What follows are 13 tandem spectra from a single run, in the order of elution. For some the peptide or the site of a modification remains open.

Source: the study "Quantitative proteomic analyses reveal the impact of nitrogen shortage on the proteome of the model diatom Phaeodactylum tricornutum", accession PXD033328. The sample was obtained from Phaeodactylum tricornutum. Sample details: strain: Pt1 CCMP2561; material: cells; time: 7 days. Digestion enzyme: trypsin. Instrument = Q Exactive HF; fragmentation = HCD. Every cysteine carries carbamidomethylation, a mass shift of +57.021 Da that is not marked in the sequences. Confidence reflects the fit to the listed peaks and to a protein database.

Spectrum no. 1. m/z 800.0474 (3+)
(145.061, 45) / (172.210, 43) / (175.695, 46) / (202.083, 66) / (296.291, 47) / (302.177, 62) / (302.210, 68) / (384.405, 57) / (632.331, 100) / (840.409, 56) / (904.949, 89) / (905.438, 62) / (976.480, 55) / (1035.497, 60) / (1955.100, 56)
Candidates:
* SGGQCVELTSDHKPSRPDEAAR selected as M+1, probability 0.60
Observed mass: 2397.120 Da (M+1 peak)
Matched peaks: 632.331: y11^2, 904.949: y16^2, 145.061: b2 +SG, 202.083: b3 +G

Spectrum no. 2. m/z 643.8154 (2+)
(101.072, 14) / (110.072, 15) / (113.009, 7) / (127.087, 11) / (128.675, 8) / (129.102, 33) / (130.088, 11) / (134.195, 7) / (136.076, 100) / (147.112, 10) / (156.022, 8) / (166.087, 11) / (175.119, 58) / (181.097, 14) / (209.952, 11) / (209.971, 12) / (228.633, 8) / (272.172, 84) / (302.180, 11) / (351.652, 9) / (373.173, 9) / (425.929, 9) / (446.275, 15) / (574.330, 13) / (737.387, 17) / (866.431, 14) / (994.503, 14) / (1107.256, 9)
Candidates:
* YQQEYQASIR selected as M+1, probability 0.99
Chemical formula: C56H84N16O19 | Explained intensity: 45% | Protein's organism: Phaeodactylum tricornutum | Observed mass: 1285.616 Da (M+1 peak) | Stretches of unproven order: Y1-Q2, A7-I9
Matched peaks: 175.119: y1 +R, 446.275: y4 +ASI, 574.330: y5 +Q, 737.387: y6 +Y, 866.431: y7 +E, 994.503: y8 +Q, 101.072: imm. Q, 136.076: imm. Y

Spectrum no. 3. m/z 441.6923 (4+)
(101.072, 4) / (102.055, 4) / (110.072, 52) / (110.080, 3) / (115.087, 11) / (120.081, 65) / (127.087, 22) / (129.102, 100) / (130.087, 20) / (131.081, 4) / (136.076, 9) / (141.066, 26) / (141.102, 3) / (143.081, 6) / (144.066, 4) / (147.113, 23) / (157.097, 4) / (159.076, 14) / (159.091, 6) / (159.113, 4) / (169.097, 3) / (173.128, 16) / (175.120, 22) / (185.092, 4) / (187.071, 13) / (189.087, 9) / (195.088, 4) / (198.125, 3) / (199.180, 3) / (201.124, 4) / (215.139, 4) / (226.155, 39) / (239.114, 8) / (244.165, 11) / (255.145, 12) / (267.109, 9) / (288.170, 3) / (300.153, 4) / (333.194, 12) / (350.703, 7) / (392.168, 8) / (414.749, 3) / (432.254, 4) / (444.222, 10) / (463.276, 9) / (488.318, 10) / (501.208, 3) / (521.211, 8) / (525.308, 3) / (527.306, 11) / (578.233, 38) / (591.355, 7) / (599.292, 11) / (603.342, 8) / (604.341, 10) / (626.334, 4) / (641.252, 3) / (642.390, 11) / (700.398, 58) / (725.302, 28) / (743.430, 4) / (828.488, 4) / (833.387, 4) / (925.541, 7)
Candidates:
* ADTTHGEM[Oxidation]ASFHEWK selected as M+1, probability 0.75
Observed mass: 1762.740 Da (M+1 peak)
Matched peaks: 147.113: y1 +K, 333.194: y2 +W, 599.292: y4 +HE, 300.153: y4^2, 833.387: y6 +SF, 187.071: b2 +AD, 129.102: y1-18, 130.087: y1-17, 444.222: y3-18, 159.076: a2, 501.208: internal SFHE, 102.055: imm. E, 110.072: imm. H, 120.081: imm. F, 159.091: imm. W

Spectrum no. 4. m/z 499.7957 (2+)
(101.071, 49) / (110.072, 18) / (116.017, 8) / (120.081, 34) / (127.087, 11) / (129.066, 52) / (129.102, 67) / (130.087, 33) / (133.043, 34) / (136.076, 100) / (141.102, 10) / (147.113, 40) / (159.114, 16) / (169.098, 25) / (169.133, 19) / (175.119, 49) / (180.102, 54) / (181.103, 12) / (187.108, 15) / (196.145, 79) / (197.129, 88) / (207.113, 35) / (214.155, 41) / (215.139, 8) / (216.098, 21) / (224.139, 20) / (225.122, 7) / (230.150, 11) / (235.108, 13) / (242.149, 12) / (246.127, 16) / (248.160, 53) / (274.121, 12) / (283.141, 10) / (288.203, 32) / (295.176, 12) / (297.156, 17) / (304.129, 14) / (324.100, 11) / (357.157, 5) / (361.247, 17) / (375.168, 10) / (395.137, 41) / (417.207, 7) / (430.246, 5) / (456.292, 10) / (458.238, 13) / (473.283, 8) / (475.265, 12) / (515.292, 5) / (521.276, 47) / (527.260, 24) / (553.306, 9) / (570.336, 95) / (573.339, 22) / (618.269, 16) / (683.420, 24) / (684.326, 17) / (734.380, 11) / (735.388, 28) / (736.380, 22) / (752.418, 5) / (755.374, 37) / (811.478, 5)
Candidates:
* VSQLPANLR selected as M+1, probability 0.99
Chemical formula: C43H76N14O13 | Explained intensity: 21% | Protein's organism: Phaeodactylum tricornutum | Observed mass: 997.577 Da (M+1 peak) | Stretches of unproven order: V1-S2, A6-N7
Matched peaks: 175.119: y1 +R, 288.203: y2 +L, 473.283: y4 +AN, 570.336: y5 +P, 683.420: y6 +L, 811.478: y7 +Q, 187.108: b2 +VS, 553.306: y5-17, 169.098: b2-18, 297.156: b3-18, 159.114: a2, 101.071: imm. Q

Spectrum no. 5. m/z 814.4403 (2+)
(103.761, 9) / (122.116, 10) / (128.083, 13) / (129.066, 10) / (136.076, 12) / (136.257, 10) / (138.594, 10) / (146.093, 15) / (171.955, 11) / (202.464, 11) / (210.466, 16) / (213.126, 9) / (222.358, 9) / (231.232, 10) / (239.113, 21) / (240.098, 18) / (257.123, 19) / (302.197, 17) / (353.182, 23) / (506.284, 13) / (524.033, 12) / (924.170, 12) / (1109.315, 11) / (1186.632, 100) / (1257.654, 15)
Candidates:
* QQLAPGFVQQVQQR selected as M+1, probability 0.60
Observed mass: 1626.866 Da (M+1 peak)
Matched peaks: 1186.632: y10, 1257.654: y11 +A, 257.123: b2 +QQ, 239.113: b2-18, 240.098: b2-17, 353.182: b3-17

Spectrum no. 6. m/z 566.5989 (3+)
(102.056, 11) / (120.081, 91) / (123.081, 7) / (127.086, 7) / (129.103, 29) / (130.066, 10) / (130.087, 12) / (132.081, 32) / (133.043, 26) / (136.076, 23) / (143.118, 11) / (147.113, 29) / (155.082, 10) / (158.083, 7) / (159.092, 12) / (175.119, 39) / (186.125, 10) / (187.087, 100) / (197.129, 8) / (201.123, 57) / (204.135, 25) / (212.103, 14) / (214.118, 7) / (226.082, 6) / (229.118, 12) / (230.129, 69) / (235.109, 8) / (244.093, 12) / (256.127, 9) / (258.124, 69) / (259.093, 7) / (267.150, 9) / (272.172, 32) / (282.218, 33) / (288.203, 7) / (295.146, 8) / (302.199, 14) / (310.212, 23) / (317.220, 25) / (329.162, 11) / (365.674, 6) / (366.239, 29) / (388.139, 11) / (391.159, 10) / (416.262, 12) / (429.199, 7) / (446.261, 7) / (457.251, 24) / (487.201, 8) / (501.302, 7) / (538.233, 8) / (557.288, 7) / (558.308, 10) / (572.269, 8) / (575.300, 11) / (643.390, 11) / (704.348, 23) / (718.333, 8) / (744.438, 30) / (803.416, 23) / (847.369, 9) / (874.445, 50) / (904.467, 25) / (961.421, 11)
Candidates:
* FFENVVNECTANPR selected as M+1, probability 0.98
Chemical formula: C73H109N21O24S | Explained intensity: 22% | Protein's organism: Phaeodactylum tricornutum | Observed mass: 1696.775 Da (M+1 peak) | Stretches of unproven order: E3-N4, A11-N12
Matched peaks: 175.119: y1 +R, 272.172: y2 +P, 457.251: y4 +AN, 558.308: y5 +T, 718.333: y6 +C, 847.369: y7 +E, 961.421: y8 +N, 295.146: b2 +FF, 538.233: b4 +EN, 267.150: a2, 102.056: imm. E, 120.081: imm. F, 133.043: imm. C(cam)

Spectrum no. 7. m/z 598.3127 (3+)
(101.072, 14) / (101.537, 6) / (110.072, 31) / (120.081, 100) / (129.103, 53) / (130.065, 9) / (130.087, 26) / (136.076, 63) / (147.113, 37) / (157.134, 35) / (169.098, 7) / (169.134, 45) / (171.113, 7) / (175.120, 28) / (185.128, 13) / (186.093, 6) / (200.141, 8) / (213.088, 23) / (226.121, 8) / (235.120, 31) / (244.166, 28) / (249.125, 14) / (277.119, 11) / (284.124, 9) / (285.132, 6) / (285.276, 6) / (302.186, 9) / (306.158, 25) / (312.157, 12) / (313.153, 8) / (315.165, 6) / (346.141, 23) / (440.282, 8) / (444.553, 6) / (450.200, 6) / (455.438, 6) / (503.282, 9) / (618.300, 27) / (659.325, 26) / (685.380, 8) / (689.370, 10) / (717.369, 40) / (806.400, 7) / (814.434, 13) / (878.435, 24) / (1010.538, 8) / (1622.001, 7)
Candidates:
* APHPSQVPVDIM[Oxidation]GLADK selected as M+2, probability 0.99
Chemical formula: C78H127N21O25S | Explained intensity: 37% | Protein's organism: Phaeodactylum tricornutum | Observed mass: 1791.916 Da (M+2 peak) | Stretches of unproven order: A1-P2, P4-Q6, D10-M12, G13-D16
Matched peaks: 147.113: y1 +K, 503.282: y5, 878.435: y8 +DIM[Oxidation], 169.098: b2 +AP, 306.158: b3 +H, 618.300: b6 +PSQ, 717.369: b7 +V, 814.434: b8 +P, 129.103: y1-18, 130.087: y1-17, 315.165: y3-18, 689.370: a7, 312.157: internal PVD, 313.153: internal PSQ, 101.072: imm. Q, 110.072: imm. H

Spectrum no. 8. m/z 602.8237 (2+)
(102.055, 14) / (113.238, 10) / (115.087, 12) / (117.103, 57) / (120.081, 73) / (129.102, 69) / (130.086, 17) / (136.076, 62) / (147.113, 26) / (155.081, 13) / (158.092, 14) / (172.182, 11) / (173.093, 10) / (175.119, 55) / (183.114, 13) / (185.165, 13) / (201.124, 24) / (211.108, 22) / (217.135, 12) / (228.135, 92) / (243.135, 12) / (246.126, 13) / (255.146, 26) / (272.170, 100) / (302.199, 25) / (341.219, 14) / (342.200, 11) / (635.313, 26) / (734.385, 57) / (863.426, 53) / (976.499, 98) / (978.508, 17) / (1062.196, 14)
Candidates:
* VQLEVFSEPR selected as M+1, probability 0.99
Chemical formula: C54H86N14O17 | Explained intensity: 52% | Protein's organism: Phaeodactylum tricornutum | Observed mass: 1203.633 Da (M+1 peak) | Stretches of unproven order: V1-Q2, F6-E8
Matched peaks: 175.119: y1 +R, 272.170: y2 +P, 635.313: y5 +FSE, 734.385: y6 +V, 863.426: y7 +E, 228.135: b2 +VQ, 341.219: b3 +L, 158.092: y1-17, 255.146: y2-17, 211.108: b2-17, 243.135: internal LE, 342.200: internal LEV, 102.055: imm. E, 120.081: imm. F

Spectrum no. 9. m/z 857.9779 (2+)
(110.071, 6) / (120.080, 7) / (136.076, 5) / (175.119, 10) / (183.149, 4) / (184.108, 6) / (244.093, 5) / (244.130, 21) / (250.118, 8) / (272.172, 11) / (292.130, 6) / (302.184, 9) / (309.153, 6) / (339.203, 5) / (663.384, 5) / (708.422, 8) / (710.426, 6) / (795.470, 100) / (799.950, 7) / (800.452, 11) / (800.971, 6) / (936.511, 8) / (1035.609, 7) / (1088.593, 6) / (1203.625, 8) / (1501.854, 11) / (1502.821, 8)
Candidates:
* NPPIQQVIDTHVVPR selected as M+2, probability 0.99
Chemical formula: C76H125N23O22 | Explained intensity: 37% | Protein's organism: Phaeodactylum tricornutum | Observed mass: 1713.941 Da (M+2 peak) | Stretches of unproven order: I4-Q6, I8-D9, T10-V13
Matched peaks: 175.119: y1 +R, 272.172: y2 +P, 708.422: y6, 936.511: y8 +ID, 1035.609: y9 +V, 1501.854: y13, 799.950: y14^2 +P, 309.153: b3 +NPP, 292.130: b3-17, 1088.593: b10-18, 184.108: a2, 339.203: internal PIQ, 663.384: internal PPIQQV, 110.071: imm. H, 800.452: y14^2+i

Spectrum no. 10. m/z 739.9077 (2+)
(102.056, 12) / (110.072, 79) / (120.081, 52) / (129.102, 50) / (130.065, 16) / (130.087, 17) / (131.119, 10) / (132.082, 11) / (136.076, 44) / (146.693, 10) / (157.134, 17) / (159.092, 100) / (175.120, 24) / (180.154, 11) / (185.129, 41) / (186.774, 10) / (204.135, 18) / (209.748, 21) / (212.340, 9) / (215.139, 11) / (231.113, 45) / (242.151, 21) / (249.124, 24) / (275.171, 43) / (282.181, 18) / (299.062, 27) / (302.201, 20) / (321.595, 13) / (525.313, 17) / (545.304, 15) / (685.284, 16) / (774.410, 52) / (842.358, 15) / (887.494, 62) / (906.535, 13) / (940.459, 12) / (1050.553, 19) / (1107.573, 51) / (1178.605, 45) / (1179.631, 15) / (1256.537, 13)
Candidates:
* TLRGPRSGM[Oxidation]IFAR selected as M+1, probability 0.85
Chemical formula: C63H108N22O17S | Explained intensity: 16% | Protein's organism: Phaeodactylum tricornutum | Observed mass: 1477.801 Da (M+1 peak) | Stretches of unproven order: T1-L2, R6-A12
Matched peaks: 175.120: y1 +R, 1050.553: y9, 1107.573: y10 +G, 215.139: b2 +TL, 525.313: b5 +RGP, 120.081: imm. F

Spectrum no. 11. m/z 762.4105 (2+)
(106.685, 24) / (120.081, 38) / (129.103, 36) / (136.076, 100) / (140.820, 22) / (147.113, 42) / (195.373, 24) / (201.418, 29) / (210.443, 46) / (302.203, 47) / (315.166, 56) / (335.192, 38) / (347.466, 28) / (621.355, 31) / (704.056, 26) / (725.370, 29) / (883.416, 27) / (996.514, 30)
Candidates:
* NSLVLIASENFTSK selected as M+1, probability 0.70
Observed mass: 1522.806 Da (M+1 peak)
Matched peaks: 147.113: y1 +K, 335.192: y3 +TS, 883.416: y8, 315.166: b3 +NSL, 129.103: y1-18, 120.081: imm. F

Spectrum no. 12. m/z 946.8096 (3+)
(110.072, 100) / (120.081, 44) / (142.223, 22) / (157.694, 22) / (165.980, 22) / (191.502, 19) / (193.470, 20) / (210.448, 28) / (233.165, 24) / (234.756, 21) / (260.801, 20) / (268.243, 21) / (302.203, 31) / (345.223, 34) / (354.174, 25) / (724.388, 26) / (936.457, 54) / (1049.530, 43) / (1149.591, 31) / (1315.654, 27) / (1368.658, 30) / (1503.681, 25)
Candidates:
* FINDQDHALAAVGGIHELPDYTWVR selected as M+1, probability 0.60
Observed mass: 2837.407 Da (M+1 peak)
Matched peaks: 724.388: y5, 936.457: y7 +PD, 1049.530: y8 +L, 1315.654: y10 +HE, 354.174: y5-17^2, 233.165: a2, 110.072: imm. H, 120.081: imm. F

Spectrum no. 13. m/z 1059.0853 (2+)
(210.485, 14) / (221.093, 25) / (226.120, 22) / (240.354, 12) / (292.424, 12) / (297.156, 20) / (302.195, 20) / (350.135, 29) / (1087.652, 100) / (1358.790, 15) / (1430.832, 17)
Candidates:
* YGEIPQASAIPLEYLALLR, probability 0.60
Observed mass: 2116.156 Da
Matched peaks: 1087.652: y9, 1358.790: y12 +SAI, 221.093: b2 +YG, 350.135: b3 +E, 226.120: internal PQ, 297.156: internal PQA